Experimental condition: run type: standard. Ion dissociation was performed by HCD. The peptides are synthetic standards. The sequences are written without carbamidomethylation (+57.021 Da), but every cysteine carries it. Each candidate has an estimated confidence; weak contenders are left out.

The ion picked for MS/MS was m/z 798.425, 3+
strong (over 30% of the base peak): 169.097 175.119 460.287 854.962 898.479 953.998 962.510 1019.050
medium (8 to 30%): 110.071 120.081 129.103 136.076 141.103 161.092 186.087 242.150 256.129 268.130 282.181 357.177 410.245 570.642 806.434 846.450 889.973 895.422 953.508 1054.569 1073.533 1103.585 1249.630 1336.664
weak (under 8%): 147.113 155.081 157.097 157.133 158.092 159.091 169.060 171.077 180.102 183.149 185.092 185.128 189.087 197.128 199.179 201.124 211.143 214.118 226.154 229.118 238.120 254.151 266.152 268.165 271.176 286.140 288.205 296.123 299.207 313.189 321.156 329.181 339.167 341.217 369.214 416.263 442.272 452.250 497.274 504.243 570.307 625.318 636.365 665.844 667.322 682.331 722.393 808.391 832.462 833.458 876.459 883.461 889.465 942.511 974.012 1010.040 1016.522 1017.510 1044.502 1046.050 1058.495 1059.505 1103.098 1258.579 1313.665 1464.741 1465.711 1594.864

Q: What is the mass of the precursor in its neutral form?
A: Take the m/z, subtract 1.00728, multiply what remains by 3, and you get 2392.253 Da.

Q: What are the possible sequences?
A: TSPALQSPPALTRGPSAWDTAIR
Confidence: secure, 99%

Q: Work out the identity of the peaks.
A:
141.103: internal PA-CO
155.081: internal GP
157.097: internal SP-CO
157.133: internal AL-CO
158.092: y1-NH3
159.091: W immonium
161.092: a2
169.097: internal PA
171.077: b2-H2O
175.119: y1
185.092: internal SP
185.128: internal AL
189.087: b2
238.120: internal SPA-H2O
242.150: internal LQ
256.129: internal SPA
266.152: internal PPA
268.130: b3-H2O
271.176: y2-NH3
282.181: internal PAL
286.140: b3
288.205: y2
313.189: internal ALQ
329.181: a4
339.167: b4-H2O
357.177: b4
369.214: internal SPAL
442.272: y4-H2O
452.250: b5-H2O
460.287: y4
497.274: internal PALQS
665.844: y12++
722.393: y13++
806.434: y15++
846.450: y16-NH3++
854.962: y16++
889.465: y17-H2O++
889.973: y17-NH3++
898.479: y17++
953.508: y18-H2O++
953.998: y18-NH3++
962.510: y18++
1010.040: y19-H2O++
1016.522: y9
1019.050: y19++
1046.050: y20-NH3++
1054.569: y20++
1073.533: y10
1103.098: y21++
1313.665: y12-NH3
1594.864: y15-NH3

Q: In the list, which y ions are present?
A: y1, y2, y4, y9, y10, y12, y13, y15, y16, y17, y18, y19, y20 and y21.

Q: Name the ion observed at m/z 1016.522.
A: For m/z 1016.522, the assignment is y9: the last 9 residues (PSAWDTAIR), charge 1+.

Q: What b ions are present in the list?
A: b2, b3 and b4.